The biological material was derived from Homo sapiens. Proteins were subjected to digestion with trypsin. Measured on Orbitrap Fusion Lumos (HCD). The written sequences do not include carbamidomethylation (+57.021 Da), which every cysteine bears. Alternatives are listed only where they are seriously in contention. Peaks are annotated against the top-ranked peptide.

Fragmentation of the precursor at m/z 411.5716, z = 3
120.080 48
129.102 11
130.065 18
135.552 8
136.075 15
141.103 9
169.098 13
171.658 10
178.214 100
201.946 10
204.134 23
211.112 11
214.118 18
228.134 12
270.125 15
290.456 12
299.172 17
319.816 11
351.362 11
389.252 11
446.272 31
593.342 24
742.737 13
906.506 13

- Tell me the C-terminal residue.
  It is lysine (K).

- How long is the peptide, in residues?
  It contains 10 residues.

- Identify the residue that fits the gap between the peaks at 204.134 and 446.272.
  The gap equals 242.138 and corresponds to lysine (K) with a diglycine remnant of ubiquitin, which has a residue mass of 242.138.

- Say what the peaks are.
  - F immonium, 120.080
- y1-H2O, 129.102
- y2, 204.134
- b2, 214.118
- int(NLA), 299.172
- y3, 446.272
- y4, 593.342
- y7, 906.506

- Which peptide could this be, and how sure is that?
  VNLAELFK(gg)GK
Confidence: 99%

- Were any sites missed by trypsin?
  The peptide contains none.